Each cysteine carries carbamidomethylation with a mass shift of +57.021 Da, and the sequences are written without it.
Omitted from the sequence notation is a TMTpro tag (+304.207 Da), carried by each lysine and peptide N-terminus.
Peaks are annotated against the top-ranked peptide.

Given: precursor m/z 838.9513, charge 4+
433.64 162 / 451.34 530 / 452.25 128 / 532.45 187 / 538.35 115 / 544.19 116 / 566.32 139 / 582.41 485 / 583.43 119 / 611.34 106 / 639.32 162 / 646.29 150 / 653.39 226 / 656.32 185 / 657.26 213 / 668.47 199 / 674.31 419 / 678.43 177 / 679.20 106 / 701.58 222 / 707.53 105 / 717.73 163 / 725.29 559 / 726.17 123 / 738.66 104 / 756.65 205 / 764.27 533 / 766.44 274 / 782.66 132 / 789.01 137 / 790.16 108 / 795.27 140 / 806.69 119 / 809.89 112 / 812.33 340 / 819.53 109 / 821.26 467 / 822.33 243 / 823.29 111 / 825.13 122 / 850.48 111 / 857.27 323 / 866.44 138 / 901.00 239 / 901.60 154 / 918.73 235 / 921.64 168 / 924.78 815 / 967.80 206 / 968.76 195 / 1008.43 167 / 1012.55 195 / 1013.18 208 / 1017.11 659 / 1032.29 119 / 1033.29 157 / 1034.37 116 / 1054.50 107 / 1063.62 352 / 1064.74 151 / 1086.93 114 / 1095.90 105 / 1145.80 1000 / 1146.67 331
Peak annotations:
451.34  y1 +K
582.41  y2 +M
653.39  y3 +A
766.44  y4 +L
1063.62  y7 +PTV
532.45  y7^2
1013.18  y16^2
821.26  b12^2
1017.11  b15^2 +YEV
1145.80  b18^2 +SAV
452.25  y1 isotope
583.43  y2 isotope
1064.74  y7 isotope
Ranking:
  VDIDDHTDLAIEYEVSAVPTVLAMK, almost certain, 99%
Elemental formula: C137[13C]14H244N30[15N]4O48S
Error: -0.2 ppm
Backbone bonds with an ion: 8 of 24
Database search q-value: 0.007
Species: Homo sapiens
Residues the ladder does not order: V1-L9, A10-E12, Y13-V15, S16-V18, P19-V21

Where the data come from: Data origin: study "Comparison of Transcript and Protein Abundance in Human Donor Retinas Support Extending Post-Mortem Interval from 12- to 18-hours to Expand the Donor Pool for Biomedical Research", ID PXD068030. Sample species: Homo sapiens. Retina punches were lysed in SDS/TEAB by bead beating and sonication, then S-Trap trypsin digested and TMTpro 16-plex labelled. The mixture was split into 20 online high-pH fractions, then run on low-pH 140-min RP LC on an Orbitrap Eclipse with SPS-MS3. Sample conditions: material: retina (macular punch inferior to fovea); mixed in multiplex: post-mortem interval 12 h and 18 h, 7 donors; fraction: high pH fraction 26% acetonitrile. The peptides result from digestion with trypsin. Instrument used: Orbitrap Eclipse. Fragmentation used: CID. Fragments were measured at unit resolution, so match them within 0.5 m/z.